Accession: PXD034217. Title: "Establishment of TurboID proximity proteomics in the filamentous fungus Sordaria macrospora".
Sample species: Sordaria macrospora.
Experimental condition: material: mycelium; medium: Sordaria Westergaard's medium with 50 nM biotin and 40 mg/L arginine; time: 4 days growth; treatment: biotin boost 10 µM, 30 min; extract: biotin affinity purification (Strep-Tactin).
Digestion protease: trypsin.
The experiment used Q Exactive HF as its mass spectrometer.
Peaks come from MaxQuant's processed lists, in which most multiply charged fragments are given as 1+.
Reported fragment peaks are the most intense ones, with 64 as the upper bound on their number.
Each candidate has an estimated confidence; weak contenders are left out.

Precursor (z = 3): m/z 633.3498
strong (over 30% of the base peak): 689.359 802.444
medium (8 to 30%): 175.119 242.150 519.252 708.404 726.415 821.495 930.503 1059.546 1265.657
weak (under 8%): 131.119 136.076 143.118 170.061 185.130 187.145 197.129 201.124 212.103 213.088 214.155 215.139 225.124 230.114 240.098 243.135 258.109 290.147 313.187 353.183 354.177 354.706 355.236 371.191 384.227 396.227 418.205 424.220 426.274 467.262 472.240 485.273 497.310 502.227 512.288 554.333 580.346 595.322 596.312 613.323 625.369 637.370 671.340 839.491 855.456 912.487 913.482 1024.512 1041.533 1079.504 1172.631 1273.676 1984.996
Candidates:
1. IQIAAGATLEQLGLTQDR 0.99
Modified residues: none
Explained intensity: 82%
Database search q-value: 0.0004
Species: Sordaria macrospora
Neutral mass: 1897.028 Da
Termini: one end was not made by the enzyme
Order not fixed by the main ion series: I1-Q2, G13-L14
Ion assignments:
- y1, 175.119
- int(IA), 185.130
- int(TL-CO), 187.145
- int(TL-H2O), 197.129
- int(TQ-H2O), 212.103
- a2, 214.155
- int(TL), 215.139
- b2-NH3, 225.124
- int(TQ), 230.114
- int(EQ-H2O), 240.098
- b2, 242.150
- int(LE), 243.135
- int(EQ), 258.109
- y2, 290.147
- int(QIA), 313.187
- int(LEQ-H2O), 353.183
- b3, 355.236
- int(LEQ), 371.191
- int(QIAA), 384.227
- y3, 418.205
- b4, 426.274
- int(TLEQ), 472.240
- b5, 497.310
- y4-NH3, 502.227
- y4, 519.252
- b6, 554.333
- b7, 625.369
- y6, 689.359
- b8-H2O, 708.404
- b8, 726.415
- y7, 802.444
- b9-H2O, 821.495
- y8-H2O, 912.487
- y8-NH3, 913.482
- y8, 930.503
- y9-H2O, 1041.533
- y9, 1059.546
- y10, 1172.631
- y11, 1273.676